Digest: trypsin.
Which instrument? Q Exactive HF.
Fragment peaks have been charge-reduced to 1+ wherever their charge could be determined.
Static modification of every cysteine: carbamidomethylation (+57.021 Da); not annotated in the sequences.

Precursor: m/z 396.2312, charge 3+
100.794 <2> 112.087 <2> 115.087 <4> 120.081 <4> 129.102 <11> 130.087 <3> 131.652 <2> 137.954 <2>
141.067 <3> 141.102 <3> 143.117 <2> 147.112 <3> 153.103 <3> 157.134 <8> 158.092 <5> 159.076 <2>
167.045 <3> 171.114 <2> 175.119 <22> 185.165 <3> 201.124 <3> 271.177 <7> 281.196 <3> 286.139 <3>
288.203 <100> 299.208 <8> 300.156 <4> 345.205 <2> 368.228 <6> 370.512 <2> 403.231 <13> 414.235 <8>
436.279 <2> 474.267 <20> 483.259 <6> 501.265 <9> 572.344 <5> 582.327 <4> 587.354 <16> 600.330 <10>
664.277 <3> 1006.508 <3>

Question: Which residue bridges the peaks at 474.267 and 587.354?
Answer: With a residue mass of 113.084, leucine or isoleucine (L/I) matches the gap of 113.087.

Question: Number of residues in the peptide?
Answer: It contains 11 residues.

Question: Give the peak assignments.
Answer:
ion	m/z
y1 +R	175.119
y2 +L	288.203
y3 +D	403.231
y4 +A	474.267
y5 +L	587.354
b3 +KGI	299.208
b4 +D	414.235
b5 +S	501.265
b6 +V	600.330
y1-NH3	158.092
y2-NH3	271.177
b3-H2O	281.196
b3-H2O++	141.102
b5-H2O	483.259
b6-H2O	582.327
a6	572.344
internal GI-CO	143.117
internal GI	171.114
internal GID	286.139
internal LAD	300.156
imm(R-NH3)	112.087

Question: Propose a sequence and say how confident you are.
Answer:
- KGIDSVLADLR: very strong

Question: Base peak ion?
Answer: The annotation at m/z 288.203 is y2, which stands for the last 2 residues (LR), charge 1+.

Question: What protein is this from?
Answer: Large ribosomal subunit protein bL28 (rpmB, Q0K7B2), residues 62 to 72.